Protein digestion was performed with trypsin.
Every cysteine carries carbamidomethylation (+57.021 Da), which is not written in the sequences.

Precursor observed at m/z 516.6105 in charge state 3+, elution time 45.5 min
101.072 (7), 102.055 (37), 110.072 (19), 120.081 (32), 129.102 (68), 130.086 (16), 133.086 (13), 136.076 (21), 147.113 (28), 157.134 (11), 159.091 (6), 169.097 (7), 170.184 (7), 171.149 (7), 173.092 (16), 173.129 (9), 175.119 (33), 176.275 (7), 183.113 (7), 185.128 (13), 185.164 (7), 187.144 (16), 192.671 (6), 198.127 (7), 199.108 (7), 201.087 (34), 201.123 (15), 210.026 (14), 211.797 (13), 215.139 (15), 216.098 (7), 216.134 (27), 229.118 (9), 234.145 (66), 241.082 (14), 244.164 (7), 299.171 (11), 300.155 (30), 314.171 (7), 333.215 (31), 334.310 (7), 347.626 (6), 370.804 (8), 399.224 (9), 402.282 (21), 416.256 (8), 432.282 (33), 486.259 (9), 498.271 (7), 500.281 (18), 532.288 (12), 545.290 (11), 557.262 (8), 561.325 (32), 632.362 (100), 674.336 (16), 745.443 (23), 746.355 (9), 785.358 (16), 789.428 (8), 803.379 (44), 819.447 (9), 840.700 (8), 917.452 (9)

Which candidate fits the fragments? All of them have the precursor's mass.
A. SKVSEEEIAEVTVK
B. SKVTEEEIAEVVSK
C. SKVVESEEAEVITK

B, sequence SKVTEEEIAEVVSK. For the b and y ions, the match counts are 2 for A, 11 for B and 3 for C.

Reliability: very high
Peak assignments:
imm(E)	102.055
y1-H2O+	129.102
y1-NH3+	130.086
y1+	147.113
IA-CO internal	157.134
AE-CO internal	173.092
VT-CO internal	173.129
VT-H2O internal	183.113
IA internal	185.128
b2-NH3+	199.108
AE internal	201.087
VT internal	201.123
b2+	216.134
EV internal	229.118
y2+	234.145
AEV internal	300.155
EIA internal	314.171
y3+	333.215
b4-NH3+	399.224
y4+	432.282
b5+	545.290
y5+	561.325
y6+	632.362
b6+	674.336
y7+	745.443
b7+	803.379